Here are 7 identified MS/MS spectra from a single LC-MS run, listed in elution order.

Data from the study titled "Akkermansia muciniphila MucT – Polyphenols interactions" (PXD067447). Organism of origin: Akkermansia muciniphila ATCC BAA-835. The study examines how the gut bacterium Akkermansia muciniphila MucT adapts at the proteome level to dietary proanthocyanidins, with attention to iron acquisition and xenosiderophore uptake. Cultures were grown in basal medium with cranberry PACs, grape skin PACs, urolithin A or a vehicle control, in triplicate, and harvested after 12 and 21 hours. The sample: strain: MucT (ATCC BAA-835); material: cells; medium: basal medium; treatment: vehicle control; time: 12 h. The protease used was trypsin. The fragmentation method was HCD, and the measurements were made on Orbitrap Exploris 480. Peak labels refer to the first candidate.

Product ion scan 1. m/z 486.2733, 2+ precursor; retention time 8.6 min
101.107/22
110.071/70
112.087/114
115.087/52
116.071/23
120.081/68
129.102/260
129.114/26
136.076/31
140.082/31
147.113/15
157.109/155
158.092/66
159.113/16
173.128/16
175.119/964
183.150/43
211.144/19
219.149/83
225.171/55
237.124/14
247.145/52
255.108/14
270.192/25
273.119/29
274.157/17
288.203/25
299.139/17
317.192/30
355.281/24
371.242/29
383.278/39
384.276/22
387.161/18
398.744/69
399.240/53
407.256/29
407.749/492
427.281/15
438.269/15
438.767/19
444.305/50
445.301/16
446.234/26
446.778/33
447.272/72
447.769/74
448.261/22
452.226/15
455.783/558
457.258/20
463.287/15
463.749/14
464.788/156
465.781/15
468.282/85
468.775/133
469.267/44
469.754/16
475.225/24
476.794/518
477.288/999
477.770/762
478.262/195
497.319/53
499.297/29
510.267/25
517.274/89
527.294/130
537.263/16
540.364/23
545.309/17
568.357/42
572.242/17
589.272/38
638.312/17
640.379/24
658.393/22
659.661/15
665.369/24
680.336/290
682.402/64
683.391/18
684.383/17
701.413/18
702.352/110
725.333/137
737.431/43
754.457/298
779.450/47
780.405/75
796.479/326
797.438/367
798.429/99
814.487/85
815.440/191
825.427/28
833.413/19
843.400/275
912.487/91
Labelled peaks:
175.119: y(1)
797.438: b(7)
815.440: y(7)
157.109: y(1)-H2O
112.087: imm(R-NH3)
702.352: y(6)
780.405: b(7)-NH3
158.092: y(1)-NH3
682.402: b(6)
497.319: b(4)
568.357: b(5)
383.278: b(3)
589.272: y(5)
273.119: y(2)-NH3
129.114: a(1)
270.192: b(2)
475.225: y(4)
355.281: a(3)
665.369: b(6)-NH3
540.364: a(5)
387.161: y(3)-NH3
572.242: y(5)-NH3
Proposed sequence: RILNANDR - secure
Elemental formula: C39H70N16O13; Theoretical neutral mass: 970.5308 Da; Matched intensity: 24%
Another precursor seems to contribute: KYYAEAAR [z=2] - y(3) 317.192, y(4) 446.234, y(5) 517.274, y(6) 680.336, y(7) 843.400

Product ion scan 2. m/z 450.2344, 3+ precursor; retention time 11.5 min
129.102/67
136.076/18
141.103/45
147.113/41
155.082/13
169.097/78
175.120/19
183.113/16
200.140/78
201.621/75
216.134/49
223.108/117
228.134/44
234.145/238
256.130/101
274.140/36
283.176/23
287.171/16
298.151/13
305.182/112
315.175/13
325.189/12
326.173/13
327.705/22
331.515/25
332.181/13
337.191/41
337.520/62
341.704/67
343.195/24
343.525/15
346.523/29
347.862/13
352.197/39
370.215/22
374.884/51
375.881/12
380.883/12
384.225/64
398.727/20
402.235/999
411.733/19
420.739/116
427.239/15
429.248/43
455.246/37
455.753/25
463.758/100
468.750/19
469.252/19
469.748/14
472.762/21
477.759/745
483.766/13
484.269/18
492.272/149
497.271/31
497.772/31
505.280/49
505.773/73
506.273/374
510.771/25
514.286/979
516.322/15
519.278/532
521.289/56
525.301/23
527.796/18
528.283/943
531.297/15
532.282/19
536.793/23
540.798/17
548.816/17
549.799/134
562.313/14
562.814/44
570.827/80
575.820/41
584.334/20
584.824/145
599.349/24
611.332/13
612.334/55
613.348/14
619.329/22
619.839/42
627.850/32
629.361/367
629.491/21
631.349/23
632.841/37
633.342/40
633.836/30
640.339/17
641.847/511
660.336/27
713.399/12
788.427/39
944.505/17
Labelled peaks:
549.799: y(10)++
223.108: a(2)
463.758: y(8)-H2O++
521.289: y(9)++
788.427: y(6)
660.336: y(5)
472.762: y(8)++
175.120: y(1)
136.076: imm(Y)
540.798: y(10)-H2O++
944.505: y(8)
531.297: y(4)
347.862: y(9)+++
Proposed sequence: SYGPGVKEEQVR - probable
Elemental formula: C58H93N17O20; Theoretical neutral mass: 1347.6783 Da; Matched intensity: 6%

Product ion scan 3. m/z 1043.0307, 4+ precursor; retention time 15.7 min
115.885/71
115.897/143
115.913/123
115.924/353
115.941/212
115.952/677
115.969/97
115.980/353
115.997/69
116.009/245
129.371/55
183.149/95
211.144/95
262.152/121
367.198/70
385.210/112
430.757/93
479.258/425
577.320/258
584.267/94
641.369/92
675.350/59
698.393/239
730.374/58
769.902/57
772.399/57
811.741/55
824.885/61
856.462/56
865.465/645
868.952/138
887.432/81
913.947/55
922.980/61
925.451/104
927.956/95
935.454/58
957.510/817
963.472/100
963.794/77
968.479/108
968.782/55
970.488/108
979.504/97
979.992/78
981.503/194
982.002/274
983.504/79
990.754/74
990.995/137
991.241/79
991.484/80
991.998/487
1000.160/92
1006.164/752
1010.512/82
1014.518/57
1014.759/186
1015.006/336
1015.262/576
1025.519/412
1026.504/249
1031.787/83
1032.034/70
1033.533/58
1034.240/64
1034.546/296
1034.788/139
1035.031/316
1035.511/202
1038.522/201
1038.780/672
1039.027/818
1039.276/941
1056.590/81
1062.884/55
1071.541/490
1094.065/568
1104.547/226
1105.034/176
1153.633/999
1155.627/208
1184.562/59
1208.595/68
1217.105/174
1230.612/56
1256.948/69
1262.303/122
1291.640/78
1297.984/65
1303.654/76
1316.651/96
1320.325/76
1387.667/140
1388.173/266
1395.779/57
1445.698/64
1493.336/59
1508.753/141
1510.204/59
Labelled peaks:
1153.633: y(11)
1039.276: precursor-NH3++++ iso2
1039.027: precursor-NH3++++ iso1
957.510: y(9)
1006.164: b(27)+++
1038.780: precursor-NH3++++
1015.262: y(37)++++ iso2
1094.065: y(20)++
1071.541: b(29)+++
991.998: b(18)++
479.258: y(9)++
1015.006: y(37)++++ iso1
982.002: y(18)++ iso1
1388.173: b(25)++ iso1
577.320: y(11)++
698.393: y(13)++
1104.547: b(20)++
1038.522: b(28)+++
981.503: y(18)++
1014.759: y(37)++++
1217.105: b(22)++
1508.753: b(27)++
1387.667: b(25)++
868.952: y(16)++
1262.303: y(34)+++
262.152: y(2)
385.210: b(4)
925.451: b(25)+++
963.472: b(26)+++
1316.651: y(24)++
183.149: a(2)
927.956: b(17)++
211.144: b(2)
584.267: int(PEDNK)
641.369: y(12)++
1010.512: b(9)
1056.590: y(10)
1320.325: y(36)+++
367.198: b(4)-H2O
1208.595: b(22)-NH3++
675.350: b(12)++
772.399: y(21)+++
1395.779: y(13)
811.741: b(22)+++
Proposed sequence: LPSSPEKDRLPETSGMEKPQPQPEDNKPVPAAAQKESR - probable
Elemental formula: C177H290N52O62S; Theoretical neutral mass: 4168.0859 Da; Matched intensity: 61%

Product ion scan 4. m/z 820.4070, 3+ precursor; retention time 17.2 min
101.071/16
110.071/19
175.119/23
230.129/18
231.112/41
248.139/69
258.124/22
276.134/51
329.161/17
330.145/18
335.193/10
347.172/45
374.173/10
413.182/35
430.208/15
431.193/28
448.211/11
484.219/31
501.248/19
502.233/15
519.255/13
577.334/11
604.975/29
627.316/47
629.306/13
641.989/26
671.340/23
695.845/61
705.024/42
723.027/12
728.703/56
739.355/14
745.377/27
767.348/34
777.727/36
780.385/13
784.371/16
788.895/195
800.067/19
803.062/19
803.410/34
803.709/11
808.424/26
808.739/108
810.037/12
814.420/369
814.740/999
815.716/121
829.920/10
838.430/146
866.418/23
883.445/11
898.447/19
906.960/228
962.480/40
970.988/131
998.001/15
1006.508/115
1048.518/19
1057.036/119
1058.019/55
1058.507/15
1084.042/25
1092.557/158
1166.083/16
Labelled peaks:
814.740: precursor-NH3+++
906.960: y(16)++
788.895: y(14)++
1092.557: y(20)++
838.430: y(15)++
970.988: y(17)++
1057.036: y(19)++
1006.508: y(18)++
248.139: a(2)
695.845: y(12)++
728.703: y(20)+++
276.134: b(2)
627.316: y(11)++
347.172: b(3)
705.024: y(19)+++
962.480: y(17)-NH3++
777.727: y(21)+++
767.348: b(7)-NH3
431.193: b(4)-NH3
745.377: y(13)++
1084.042: y(20)-NH3++
866.418: b(8)-NH3
175.119: y(1)
258.124: b(2)-H2O
898.447: y(16)-NH3++
501.248: b(5)-H2O
110.071: imm(H)
1048.518: y(19)-NH3++
230.129: y(4)-NH3++
330.145: b(3)-NH3
329.161: b(3)-H2O
784.371: b(7)
1166.083: y(21)++
101.071: a(1)
430.208: b(4)-H2O
502.233: b(5)-NH3
998.001: y(18)-NH3++
780.385: y(14)-NH3++
519.255: b(5)
629.306: b(6)-H2O
883.445: b(8)
577.334: y(5)
829.920: y(15)-NH3++
Proposed sequence: QFATAQHVSVHGYNGRETLTSR - probable
Elemental formula: C105H163N35O34; Theoretical neutral mass: 2458.2102 Da; Matched intensity: 75%

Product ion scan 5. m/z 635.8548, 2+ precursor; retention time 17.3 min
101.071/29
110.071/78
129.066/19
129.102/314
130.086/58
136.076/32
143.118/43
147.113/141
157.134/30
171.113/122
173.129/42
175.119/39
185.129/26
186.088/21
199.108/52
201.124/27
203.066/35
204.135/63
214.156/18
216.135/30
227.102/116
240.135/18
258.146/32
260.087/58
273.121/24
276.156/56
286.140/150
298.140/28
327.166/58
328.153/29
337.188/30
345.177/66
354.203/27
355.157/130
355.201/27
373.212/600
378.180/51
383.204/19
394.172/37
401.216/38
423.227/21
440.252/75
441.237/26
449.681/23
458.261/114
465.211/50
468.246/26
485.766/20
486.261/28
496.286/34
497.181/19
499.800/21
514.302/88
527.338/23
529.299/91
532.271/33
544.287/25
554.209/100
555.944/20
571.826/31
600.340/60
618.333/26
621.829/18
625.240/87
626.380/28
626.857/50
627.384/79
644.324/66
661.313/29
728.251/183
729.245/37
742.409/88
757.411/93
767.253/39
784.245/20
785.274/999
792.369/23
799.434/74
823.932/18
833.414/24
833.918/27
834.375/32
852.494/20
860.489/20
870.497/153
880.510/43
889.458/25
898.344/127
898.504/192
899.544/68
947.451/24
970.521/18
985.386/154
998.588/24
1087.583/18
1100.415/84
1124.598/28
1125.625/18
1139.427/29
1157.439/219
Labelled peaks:
373.212: y(3)
129.102: y(1)-H2O
898.504: b(10)
870.497: y(8)
286.140: int(LDG)
147.113: y(1)
757.411: y(7)
529.299: y(5)
742.409: b(8)
514.302: b(6)
627.384: b(7)
799.434: b(9)
644.324: y(6)
600.340: y(12)++
130.086: y(1)-NH3
276.156: y(2)
401.216: b(5)
496.286: b(6)-H2O
258.146: y(2)-H2O
571.826: y(11)++
101.071: a(2)
1124.598: b(12)
355.201: y(3)-H2O
441.237: b(10)-NH3++
273.121: b(4)
998.588: y(9)
499.800: y(9)++
186.088: b(3)
383.204: b(5)-H2O
129.066: b(2)
1125.625: y(11)-NH3
Proposed sequence: AGGSKLLDGVPEK - secure
Elemental formula: C55H95N15O19; Theoretical neutral mass: 1269.6929 Da; Matched intensity: 38%

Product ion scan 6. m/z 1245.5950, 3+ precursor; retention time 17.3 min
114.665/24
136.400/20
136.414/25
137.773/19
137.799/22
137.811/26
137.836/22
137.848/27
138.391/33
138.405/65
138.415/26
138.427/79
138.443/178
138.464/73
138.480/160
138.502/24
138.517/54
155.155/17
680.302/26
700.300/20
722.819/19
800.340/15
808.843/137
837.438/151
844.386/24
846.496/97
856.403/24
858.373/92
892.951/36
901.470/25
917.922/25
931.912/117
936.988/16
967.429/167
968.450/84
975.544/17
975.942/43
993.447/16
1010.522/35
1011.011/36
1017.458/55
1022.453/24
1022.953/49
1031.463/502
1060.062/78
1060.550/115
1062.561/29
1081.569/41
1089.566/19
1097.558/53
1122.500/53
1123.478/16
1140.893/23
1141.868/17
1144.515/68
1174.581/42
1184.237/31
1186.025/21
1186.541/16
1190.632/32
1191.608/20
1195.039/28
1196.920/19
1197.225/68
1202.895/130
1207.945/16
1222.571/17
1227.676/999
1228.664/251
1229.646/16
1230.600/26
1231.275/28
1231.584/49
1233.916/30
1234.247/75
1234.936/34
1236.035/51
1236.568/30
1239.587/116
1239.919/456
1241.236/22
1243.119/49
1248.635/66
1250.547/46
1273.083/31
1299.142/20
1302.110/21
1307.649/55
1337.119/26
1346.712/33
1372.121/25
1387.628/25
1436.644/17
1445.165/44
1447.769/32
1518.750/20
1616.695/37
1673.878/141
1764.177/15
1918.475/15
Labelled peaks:
1031.463: b(18)++
1239.919: precursor-NH3+++
967.429: b(17)++
837.438: y(16)++
1673.878: y(16)
808.843: b(14)++
931.912: b(16)++
1239.587: precursor-H2O+++
846.496: y(7)
858.373: b(15)++
1060.062: y(20)++
1144.515: b(20)++
1122.500: b(9)
1236.035: b(22)-NH3++
1022.953: b(18)-NH3++
1243.119: y(24)++
1250.547: b(10)
1445.165: b(27)++
1174.581: y(23)++
1616.695: b(14)
892.951: y(17)-NH3++
1010.522: y(19)++
1346.712: y(13)
1190.632: y(11)
1447.769: y(14)
1273.083: b(23)++
1062.561: y(9)
1195.039: b(21)++
1337.119: b(25)++
1230.600: y(12)-NH3
901.470: y(17)++
1372.121: b(26)-NH3++
1387.628: b(11)
856.403: b(7)
1022.453: b(18)-H2O++
1140.893: y(31)+++
1186.025: b(21)-H2O++
700.300: b(6)
722.819: b(12)++
975.544: y(8)
1436.644: b(27)-NH3++
1186.541: b(21)-NH3++
993.447: b(8)
936.988: y(18)++
1229.646: y(12)-H2O
800.340: b(14)-NH3++
Proposed sequence: NAEQQERHEQHGGDVFAQPETVGGASEGPFNKRK - secure
Elemental formula: C157H240N52O55; Theoretical neutral mass: 3733.7582 Da; Matched intensity: 47%

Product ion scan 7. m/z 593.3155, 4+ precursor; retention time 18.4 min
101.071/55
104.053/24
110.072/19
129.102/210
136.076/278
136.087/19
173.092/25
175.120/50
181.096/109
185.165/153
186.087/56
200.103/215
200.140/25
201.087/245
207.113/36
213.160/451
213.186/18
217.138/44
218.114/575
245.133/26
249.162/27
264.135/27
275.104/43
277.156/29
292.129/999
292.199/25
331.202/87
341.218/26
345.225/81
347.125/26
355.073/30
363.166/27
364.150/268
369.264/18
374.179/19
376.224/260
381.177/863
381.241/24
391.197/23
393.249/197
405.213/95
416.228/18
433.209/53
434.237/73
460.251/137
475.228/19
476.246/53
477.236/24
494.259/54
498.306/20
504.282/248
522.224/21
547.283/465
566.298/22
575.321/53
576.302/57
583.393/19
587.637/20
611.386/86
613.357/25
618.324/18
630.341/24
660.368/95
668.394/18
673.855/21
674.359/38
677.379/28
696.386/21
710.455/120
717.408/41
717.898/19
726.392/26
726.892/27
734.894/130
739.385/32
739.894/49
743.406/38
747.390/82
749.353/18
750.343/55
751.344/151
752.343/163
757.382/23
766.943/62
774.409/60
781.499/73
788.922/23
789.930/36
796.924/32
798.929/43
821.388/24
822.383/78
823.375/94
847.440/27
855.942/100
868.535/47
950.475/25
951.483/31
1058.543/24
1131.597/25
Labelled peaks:
547.283: y(5)
213.160: b(2)
185.165: a(2)
460.251: y(4)
734.894: b(14)++
710.455: b(6)
855.942: b(16)++
660.368: y(6)
611.386: b(5)
345.225: y(3)
822.383: y(16)-NH3++
781.499: b(7)
774.409: y(7)
101.071: imm(Q)
175.120: y(1)
868.535: b(8)
798.929: b(15)++
789.930: b(15)-H2O++
677.379: b(13)++
726.892: b(14)-NH3++ iso1
847.440: b(16)-NH3++
726.392: b(14)-NH3++
613.357: b(11)++
757.382: y(7)-NH3
498.306: b(4)
583.393: a(5)
369.264: b(3)
Proposed sequence: IVREIVASKNDGADQNISDVAR - secure
Elemental formula: C98H168N32O36; Theoretical neutral mass: 2369.2299 Da; Matched intensity: 27%